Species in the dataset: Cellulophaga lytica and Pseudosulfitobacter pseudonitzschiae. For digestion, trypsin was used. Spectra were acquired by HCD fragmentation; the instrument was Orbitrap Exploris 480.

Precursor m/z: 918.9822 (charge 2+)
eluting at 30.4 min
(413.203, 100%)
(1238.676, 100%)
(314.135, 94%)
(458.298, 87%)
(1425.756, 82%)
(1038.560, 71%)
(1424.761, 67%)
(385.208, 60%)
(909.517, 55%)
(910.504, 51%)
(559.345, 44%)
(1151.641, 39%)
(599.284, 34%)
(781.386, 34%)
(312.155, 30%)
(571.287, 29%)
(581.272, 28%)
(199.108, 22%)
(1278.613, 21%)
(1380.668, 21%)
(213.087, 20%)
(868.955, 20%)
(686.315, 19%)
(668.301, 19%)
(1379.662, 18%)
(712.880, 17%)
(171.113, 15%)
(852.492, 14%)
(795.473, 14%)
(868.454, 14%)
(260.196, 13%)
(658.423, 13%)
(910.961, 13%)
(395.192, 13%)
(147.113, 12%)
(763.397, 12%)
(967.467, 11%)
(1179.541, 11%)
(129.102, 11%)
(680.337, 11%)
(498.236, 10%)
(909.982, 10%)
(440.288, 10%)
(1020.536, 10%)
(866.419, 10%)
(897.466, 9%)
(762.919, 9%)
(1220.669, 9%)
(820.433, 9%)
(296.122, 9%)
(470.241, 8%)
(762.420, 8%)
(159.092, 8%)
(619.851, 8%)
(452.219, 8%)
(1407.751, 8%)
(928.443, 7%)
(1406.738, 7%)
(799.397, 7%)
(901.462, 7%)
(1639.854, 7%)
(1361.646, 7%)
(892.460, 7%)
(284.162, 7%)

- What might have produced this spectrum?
  1. TPDVWSIEGGHVTPTLK (confident)

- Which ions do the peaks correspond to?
  147.113 y1
260.196 y2
458.298 y4
559.345 y5
795.473 y7
852.492 y8
909.517 y9
1038.560 y10
1151.641 y11
1238.676 y12
1424.761 y13
712.880 y13(2+)
762.420 y14(2+)
868.454 y16(2+)
199.108 b2
314.135 b3
413.203 b4
599.284 b5
686.315 b6
799.397 b7
928.443 b8
1179.541 b11
1278.613 b12
1379.662 b13
129.102 y1-H2O
440.288 y4-H2O
1220.669 y12-H2O
1406.738 y13-H2O
296.122 b3-H2O
395.192 b4-H2O
581.272 b5-H2O
668.301 b6-H2O
781.386 b7-H2O
1361.646 b13-H2O
171.113 a2
385.208 a4
571.287 a5
909.982 precursor-H2O(2+)
213.087 internal-PD
312.155 internal-PDV
498.236 internal-PDVW
159.092 imm. W
762.919 y14(2+)+i
868.955 y16(2+)+i
1380.668 b13+i
1407.751 y13-H2O+i
1425.756 y13+i

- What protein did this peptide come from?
  Long-chain-fatty-acid--CoA ligase (Celly_2547, F0RIM0, Cellulophaga lytica), residues 553 to 569.

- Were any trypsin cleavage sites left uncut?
  None were missed.

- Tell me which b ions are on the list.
  b2, b3, b4, b5, b6, b7, b8, b11, b12 and b13.

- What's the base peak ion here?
  The ion b4 gives the peak at m/z 413.203; it corresponds to the first 4 residues (TPDV), charge 1+.